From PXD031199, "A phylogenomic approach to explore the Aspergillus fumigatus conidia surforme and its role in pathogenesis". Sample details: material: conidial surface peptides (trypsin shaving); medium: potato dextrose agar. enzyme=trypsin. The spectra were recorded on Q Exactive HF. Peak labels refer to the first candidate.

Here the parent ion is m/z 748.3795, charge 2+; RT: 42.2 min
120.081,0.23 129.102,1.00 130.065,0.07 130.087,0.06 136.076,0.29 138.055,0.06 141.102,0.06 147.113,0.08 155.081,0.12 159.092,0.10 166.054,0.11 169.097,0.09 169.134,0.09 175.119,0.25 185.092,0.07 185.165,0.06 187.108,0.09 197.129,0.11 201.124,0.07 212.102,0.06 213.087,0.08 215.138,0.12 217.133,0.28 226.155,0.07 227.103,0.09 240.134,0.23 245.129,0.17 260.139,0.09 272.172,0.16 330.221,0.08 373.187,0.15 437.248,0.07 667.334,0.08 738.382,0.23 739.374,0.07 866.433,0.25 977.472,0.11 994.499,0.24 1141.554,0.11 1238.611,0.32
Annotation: y10 1238.61 | imm Y 136.08 | int(PF-28) 217.13 | y1 175.12 | y7 866.43 | y8 994.50 | y6 738.38 | imm F 120.08 | b2-18 240.13 | int(PF) 245.13 | int(PFQ) 373.19 | y9 1141.55 | y8-17 977.47 | y5 667.33 | int(KP) 226.16 | y3 437.25 | parent-18(2+) 739.37
Plausible peptides:
  EKPFQQATEYVR (99%)
Chemical formula: C67H102N18O21
Calculated mass: 1494.7467 Da
Mass error: -1.5 ppm
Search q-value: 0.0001
Measured neutral mass: 1494.744 Da
Termini: one end was not made by the enzyme
Order not shown by the fragments: E1-K2, T8-E9, Y10-V11